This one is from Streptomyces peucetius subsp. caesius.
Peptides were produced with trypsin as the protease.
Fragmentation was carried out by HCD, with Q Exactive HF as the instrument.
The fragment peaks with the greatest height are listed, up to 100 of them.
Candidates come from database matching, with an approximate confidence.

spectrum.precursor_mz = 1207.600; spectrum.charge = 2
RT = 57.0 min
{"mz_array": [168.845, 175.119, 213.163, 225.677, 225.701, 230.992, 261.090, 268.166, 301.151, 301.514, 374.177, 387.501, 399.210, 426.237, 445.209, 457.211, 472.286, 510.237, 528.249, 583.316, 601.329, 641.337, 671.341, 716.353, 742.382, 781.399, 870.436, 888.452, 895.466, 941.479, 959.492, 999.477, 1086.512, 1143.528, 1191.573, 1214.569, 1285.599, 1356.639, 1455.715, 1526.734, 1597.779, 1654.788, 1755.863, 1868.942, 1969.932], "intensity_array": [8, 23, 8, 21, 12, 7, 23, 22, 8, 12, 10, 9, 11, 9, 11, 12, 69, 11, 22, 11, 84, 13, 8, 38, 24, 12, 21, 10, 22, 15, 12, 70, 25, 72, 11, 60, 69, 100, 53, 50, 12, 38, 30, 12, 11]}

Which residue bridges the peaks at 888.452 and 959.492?
That is a gap of 71.040, so it matches alanine (A) (residue mass 71.037).

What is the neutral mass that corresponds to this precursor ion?
2413.185 Da, i.e. (m/z − 1.00728) × 2.

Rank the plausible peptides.
EMLATLTGAAVAAAGSPADDEPISR
Confidence: near certain, 99%

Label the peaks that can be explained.
* 1356.639 = y14
* 601.329 = y5
* 1143.528 = y11
* 999.477 = y9
* 472.286 = y4
* 1285.599 = y13
* 1214.569 = y12
* 1455.715 = y15
* 1526.734 = y16
* 1654.788 = y18
* 716.353 = y6
* 1755.863 = y19
* 1086.512 = y10
* 742.382 = b7-H2O
* 175.119 = y1
* 261.090 = b2
* 528.249 = b5-H2O
* 870.436 = b9-H2O
* 941.479 = b10-H2O
* 641.337 = b6-H2O
* 1597.779 = y17
* 959.492 = b10
* 1868.942 = y20
* 445.209 = b4
* 583.316 = y5-H2O
* 374.177 = b3
* 888.452 = b9
* 301.151 = int. TGAA